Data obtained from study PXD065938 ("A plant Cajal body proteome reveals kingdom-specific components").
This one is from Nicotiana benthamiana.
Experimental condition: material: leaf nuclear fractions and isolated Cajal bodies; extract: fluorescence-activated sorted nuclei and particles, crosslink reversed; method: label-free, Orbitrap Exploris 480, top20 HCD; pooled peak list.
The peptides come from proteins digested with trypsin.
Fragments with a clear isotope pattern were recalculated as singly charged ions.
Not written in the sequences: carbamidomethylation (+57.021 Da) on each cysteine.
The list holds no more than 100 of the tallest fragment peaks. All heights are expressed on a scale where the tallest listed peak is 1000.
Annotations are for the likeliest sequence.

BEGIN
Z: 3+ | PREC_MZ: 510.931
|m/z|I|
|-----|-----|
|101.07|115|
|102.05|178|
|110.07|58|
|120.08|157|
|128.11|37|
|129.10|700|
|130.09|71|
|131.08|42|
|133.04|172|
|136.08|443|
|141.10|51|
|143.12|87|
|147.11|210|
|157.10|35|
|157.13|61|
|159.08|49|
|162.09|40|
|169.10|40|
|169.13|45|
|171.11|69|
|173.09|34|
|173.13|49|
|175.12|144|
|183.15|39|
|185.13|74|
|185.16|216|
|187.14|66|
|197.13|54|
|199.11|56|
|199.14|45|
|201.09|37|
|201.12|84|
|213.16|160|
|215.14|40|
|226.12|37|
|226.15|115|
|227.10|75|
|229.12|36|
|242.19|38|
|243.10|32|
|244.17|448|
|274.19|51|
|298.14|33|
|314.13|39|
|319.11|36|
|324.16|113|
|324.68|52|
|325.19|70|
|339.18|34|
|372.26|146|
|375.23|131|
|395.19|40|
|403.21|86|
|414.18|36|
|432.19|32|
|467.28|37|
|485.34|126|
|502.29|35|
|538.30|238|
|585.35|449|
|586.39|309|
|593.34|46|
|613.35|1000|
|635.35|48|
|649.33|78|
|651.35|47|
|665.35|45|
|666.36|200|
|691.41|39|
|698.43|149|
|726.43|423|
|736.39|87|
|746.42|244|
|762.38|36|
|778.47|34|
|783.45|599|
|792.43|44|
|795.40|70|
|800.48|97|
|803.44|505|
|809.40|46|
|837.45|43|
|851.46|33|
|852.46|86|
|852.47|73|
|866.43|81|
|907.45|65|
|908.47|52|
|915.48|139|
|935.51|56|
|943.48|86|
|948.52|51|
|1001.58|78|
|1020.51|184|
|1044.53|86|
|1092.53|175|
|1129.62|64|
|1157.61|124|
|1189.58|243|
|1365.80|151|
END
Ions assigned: 175.12 (y1), 274.19 (y2), 375.23 (y3), 538.30 (y4), 666.36 (y5), 795.40 (y6), 866.43 (y7), 1092.53 (y9), 1189.58 (y10), 213.16 (b2), 665.35 (b6), 736.39 (b7), 649.33 (y5-NH3), 324.68 (y5-H2O^2), 185.16 (a2), 101.07 (imm. Q), 102.05 (imm. E), 136.08 (imm. Y)
Rank 1: VLEPPEAEQYTVR
Confidence in the match: 0.99
Modified residues: none
Theoretical neutral mass: 1529.7726 Da
Intensity explained: 22%
Cleavages seen: 10 of 12
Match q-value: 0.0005